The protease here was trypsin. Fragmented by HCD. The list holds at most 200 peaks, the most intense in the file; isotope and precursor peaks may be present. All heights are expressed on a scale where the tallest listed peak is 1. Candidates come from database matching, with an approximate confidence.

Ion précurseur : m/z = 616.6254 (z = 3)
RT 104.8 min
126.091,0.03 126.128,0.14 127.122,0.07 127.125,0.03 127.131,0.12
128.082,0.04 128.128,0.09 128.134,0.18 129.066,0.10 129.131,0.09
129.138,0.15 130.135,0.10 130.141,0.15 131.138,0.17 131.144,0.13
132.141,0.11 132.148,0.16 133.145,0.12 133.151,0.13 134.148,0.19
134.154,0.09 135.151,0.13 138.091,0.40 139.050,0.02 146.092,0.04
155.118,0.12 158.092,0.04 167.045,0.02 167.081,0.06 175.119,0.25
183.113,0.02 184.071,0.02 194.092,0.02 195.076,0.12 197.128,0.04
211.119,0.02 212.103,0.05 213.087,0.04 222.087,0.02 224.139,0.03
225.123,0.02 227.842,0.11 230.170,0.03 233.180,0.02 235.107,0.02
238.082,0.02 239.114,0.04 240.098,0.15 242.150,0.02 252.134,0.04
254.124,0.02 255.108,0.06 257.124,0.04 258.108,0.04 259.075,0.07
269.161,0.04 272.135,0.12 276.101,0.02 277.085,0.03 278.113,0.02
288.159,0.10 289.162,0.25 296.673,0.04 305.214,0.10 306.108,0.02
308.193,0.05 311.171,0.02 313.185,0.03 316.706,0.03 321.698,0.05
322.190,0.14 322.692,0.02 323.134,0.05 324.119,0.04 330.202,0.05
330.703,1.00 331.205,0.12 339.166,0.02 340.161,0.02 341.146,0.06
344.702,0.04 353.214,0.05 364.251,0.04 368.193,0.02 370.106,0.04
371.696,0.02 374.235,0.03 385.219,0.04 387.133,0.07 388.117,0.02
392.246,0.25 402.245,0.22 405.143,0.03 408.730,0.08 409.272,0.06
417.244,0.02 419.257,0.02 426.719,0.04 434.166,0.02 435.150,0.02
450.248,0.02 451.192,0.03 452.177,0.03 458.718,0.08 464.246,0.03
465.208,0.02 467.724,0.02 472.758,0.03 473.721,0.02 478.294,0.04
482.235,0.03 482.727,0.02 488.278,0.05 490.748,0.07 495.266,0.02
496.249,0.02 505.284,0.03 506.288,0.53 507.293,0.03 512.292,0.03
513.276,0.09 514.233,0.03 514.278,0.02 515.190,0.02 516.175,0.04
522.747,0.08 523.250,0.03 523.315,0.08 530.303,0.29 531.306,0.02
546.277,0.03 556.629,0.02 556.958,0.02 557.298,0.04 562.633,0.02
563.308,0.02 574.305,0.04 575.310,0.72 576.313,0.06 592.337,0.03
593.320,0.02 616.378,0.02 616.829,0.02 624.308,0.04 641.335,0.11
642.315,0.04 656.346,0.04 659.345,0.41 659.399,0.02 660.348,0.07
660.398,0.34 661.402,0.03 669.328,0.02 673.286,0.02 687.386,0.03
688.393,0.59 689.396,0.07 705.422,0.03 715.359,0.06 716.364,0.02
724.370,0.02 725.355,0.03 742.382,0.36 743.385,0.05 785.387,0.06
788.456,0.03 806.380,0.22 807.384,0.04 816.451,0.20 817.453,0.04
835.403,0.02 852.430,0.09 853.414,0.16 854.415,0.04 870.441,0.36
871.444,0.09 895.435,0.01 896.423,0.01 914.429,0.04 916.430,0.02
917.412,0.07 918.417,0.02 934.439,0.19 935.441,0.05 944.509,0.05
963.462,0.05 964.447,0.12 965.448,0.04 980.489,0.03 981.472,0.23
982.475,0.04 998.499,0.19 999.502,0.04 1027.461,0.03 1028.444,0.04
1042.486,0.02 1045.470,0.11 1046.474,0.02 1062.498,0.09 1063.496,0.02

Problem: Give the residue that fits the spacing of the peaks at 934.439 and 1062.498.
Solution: The residue matching the gap of 128.059 is glutamine (Q), residue mass 128.059.

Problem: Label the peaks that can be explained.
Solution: 175.12 is y1, 289.16 is y2, 402.25 is y3, 530.30 is y4, 659.35 is y5, 806.38 is y6, 934.44 is y7, 467.72 is y7²⁺, 1062.50 is y8, 392.25 is b1, 506.29 is b2, 673.29 is b3, 914.43 is b5, 1042.49 is b6, 158.09 is y1-NH3, 272.14 is y2-NH3, 385.22 is y3-NH3, 512.29 is y4-H2O, 513.28 is y4-NH3, 641.34 is y5-H2O, 642.32 is y5-NH3, 742.38 is y6-CH4SO, 870.44 is y7-CH4SO, 916.43 is y7-H2O, 917.41 is y7-NH3, 458.72 is y7-H2O²⁺, 998.50 is y8-CH4SO, 1045.47 is y8-NH3, 522.75 is y8-H2O²⁺, 488.28 is b2-H2O, 575.31 is b3-H3PO4, 688.39 is b4-H3PO4, 816.45 is b5-H3PO4, 896.42 is b5-H2O, 944.51 is b6-H3PO4, 364.25 is a1, 478.29 is a2, 240.10 is EQ-H2O internal, 242.15 is IQ internal, 257.12 is QQ internal, 258.11 is EQ internal, 259.08 is M[Oxidation]E-H2O internal, 276.10 is QM[Oxidation] internal, 277.09 is M[Oxidation]E internal, 387.13 is QM[Oxidation]E-H2O internal, 405.14 is QM[Oxidation]E internal, 305.21 is intact tag, 126.13 is reporter ion, 127.12 is reporter ion, 127.13 is reporter ion, 127.13 is reporter ion, 128.13 is reporter ion, 128.13 is reporter ion, 129.13 is reporter ion, 129.14 is reporter ion, 130.14 is reporter ion, 130.14 is reporter ion, 131.14 is reporter ion, 131.14 is reporter ion, 132.14 is reporter ion, 132.15 is reporter ion, 133.15 is reporter ion, 133.15 is reporter ion, 134.15 is reporter ion, 134.15 is reporter ion, 135.15 is reporter ion, 507.29 is b2 13C, 514.28 is y4-NH3 13C, 523.25 is y8-H2O²⁺ 13C, 531.31 is y4 13C, 576.31 is b3-H3PO4 13C, 660.35 is y5 13C, 689.40 is b4-H3PO4 13C, 743.39 is y6-CH4SO 13C, 807.38 is y6 13C, 817.45 is b5-H3PO4 13C, 871.44 is y7-CH4SO 13C, 918.42 is y7-NH3 13C, 935.44 is y7 13C, 999.50 is y8-CH4SO 13C, 1046.47 is y8-NH3 13C, 1063.50 is y8 13C

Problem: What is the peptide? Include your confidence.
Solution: [TMTpro]-SNS[Phospho]IQQM[Oxidation]EQLNR (near certain, 99%)

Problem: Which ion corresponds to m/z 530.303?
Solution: The identity of the m/z 530.303 peak is y4: the last 4 residues (QLNR), charge 1+.

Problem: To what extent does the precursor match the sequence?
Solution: Computed m/z 616.6262, giving -1.4 ppm error.

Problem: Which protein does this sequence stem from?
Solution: E3 ubiquitin-protein ligase HECW2 (HECW2, Q9P2P5), residues 850 to 861.

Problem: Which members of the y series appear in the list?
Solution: y1, y2, y3, y4, y5, y6, y7 and y8.